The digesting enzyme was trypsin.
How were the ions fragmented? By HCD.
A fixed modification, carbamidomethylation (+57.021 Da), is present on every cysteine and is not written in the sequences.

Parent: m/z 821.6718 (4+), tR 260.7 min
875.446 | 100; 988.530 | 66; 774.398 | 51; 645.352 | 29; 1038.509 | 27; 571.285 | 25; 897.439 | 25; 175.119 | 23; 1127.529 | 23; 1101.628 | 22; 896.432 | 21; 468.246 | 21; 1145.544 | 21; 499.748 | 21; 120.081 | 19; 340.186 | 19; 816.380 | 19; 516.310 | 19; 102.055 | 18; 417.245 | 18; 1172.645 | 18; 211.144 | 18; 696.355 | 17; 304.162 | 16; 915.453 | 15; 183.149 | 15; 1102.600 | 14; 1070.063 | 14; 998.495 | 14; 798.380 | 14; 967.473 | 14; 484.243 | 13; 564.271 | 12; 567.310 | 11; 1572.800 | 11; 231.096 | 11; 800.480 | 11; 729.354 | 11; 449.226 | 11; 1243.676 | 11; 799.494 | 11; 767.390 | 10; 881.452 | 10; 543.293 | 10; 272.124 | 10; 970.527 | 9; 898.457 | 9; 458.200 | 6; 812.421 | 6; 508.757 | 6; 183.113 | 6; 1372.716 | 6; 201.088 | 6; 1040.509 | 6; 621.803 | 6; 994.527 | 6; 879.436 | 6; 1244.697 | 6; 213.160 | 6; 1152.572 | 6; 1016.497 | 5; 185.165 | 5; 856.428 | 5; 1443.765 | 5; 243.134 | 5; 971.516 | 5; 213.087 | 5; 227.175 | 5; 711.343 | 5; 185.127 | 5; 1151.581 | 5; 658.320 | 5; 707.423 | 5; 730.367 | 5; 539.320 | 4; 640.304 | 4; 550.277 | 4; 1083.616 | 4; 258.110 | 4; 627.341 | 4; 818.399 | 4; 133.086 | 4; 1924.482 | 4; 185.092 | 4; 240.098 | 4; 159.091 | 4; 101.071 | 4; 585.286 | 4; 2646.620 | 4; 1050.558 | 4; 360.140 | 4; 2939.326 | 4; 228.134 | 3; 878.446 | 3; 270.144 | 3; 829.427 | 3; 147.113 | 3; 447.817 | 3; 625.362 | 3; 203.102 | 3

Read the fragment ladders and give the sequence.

The precursor ion at m/z 821.6718 carries charge 4+, so its neutral mass is 3282.658 Da.

y-ion series, C-terminus onward, starting at 19.018 (water plus a proton):
y1 175.119: +156.101 = R
y2 304.162: +129.043 = E
y3 417.245: +113.083 = L/I
y4 516.310: +99.065 = V
y5 645.352: +129.042 = E
y6 774.398: +129.046 = E
y7 875.446: +101.048 = T
y8 988.530: +113.084 = L/I
y9 1101.628: +113.098 = L/I
y10 1172.645: +71.017 = A
y11 1243.676: +71.031 = A
y12 1372.716: +129.040 = E
y13 1443.765: +71.049 = A
y14 1572.800: +129.035 = E
From: last y ion; to: whole peptide (MH+); difference: 1710.87 = a gap, left open

Start at 1.007 (a proton) and follow the b series from the N-terminus:
b2 185.092: +184.085 = a gap that fits P + S (order open)
b3 272.124: +87.032 = S
b4 458.200: +186.076 = W
b5 571.285: +113.085 = L/I
b6 658.320: +87.035 = S
b7 729.354: +71.034 = A
b8 816.380: +87.026 = S
b9 915.453: +99.073 = V
b10 1016.497: +101.044 = T
b11 1145.544: +129.047 = E

b 1145.544 plus y 1572.800 differs from the neutral mass plus two protons by 566.33 = a gap, left open

What the steps support is [gap 184.085]SWLSASVTE[gap 566.33]EAEAALLTEEVLER; they leave the rest open. Each L may be isoleucine.

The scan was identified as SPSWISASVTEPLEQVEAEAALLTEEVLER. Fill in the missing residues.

- SP: calculated 184.085, observed 184.085
- PLEQV: calculated 566.306, observed 566.33
Its calculated mass is 3282.651 Da, and the precursor gives 3282.658.

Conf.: very strong, 98%
Interpreted peaks: Q immonium 101.071, E immonium 102.055, W immonium 159.091, y1+ 175.119, internal PL-CO 183.149, b2+ 185.092, internal AL 185.127, internal VL-CO 185.165, internal EA 201.088, internal TE-CO 203.102, internal PL 211.144, internal TE-H2O 213.087, internal VL 213.160, internal LL 227.175, internal QV 228.134, internal TE 231.096, internal EQ-H2O 240.098, internal LE 243.134, internal EQ 258.110, b3+ 272.124, y2+ 304.162, internal EPL 340.186, internal TEE 360.140, y3+ 417.245, b4+ 458.200, internal PLEQ 468.246, y4+ 516.310, a5+ 543.293, internal PLEQV 567.310, b5+ 571.285, y5-H2O+ 627.341, b6-H2O+ 640.304, y5+ 645.352, b6+ 658.320, internal PLEQVE 696.355, b7-H2O+ 711.343, b7+ 729.354, y6+ 774.398, b8-H2O+ 798.380, b8+ 816.380, y7+ 875.446, b9-H2O+ 897.439, b9+ 915.453, y8-H2O+ 970.527, y8-NH3+ 971.516, y8+ 988.530, b10-H2O+ 998.495, b10+ 1016.497, y19++ 1070.063, y9-H2O+ 1083.616, y9+ 1101.628, b11-H2O+ 1127.529, b11+ 1145.544, y10+ 1172.645, y11+ 1243.676, y12+ 1372.716, y13+ 1443.765, y14+ 1572.800